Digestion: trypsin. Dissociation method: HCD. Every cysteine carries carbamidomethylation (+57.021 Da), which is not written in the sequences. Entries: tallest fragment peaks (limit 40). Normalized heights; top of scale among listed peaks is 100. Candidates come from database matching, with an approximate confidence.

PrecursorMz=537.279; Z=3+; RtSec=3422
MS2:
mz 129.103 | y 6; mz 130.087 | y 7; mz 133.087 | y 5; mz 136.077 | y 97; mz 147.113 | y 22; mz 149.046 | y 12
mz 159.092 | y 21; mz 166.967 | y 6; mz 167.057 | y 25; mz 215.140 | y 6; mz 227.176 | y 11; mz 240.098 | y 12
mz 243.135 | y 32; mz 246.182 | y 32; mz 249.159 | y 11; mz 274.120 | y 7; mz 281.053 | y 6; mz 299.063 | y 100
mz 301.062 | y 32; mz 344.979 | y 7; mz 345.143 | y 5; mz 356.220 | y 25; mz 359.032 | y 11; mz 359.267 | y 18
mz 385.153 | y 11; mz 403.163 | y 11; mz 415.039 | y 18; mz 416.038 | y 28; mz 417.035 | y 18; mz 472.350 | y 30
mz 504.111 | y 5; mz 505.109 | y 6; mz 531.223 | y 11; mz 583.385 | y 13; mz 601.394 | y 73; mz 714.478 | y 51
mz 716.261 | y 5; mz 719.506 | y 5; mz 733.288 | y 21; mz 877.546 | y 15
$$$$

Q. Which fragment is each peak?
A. 147.113 is y1, 246.182 is y2, 359.267 is y3, 472.350 is y4, 601.394 is y5, 714.478 is y6, 877.546 is y7, 274.120 is b2, 403.163 is b3, 531.223 is b4, 733.288 is b6, 129.103 is y1-H2O, 130.087 is y1-NH3, 583.385 is y5-H2O, 385.153 is b3-H2O, 716.261 is b6-NH3, 215.140 is int LE-CO, 227.176 is int LL, 243.135 is int LE, 345.143 is int SEQ, 356.220 is int LEL, 136.077 is imm Y, 159.092 is imm W

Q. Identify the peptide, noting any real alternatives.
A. WSEQSDYLELLVK, confident, 99%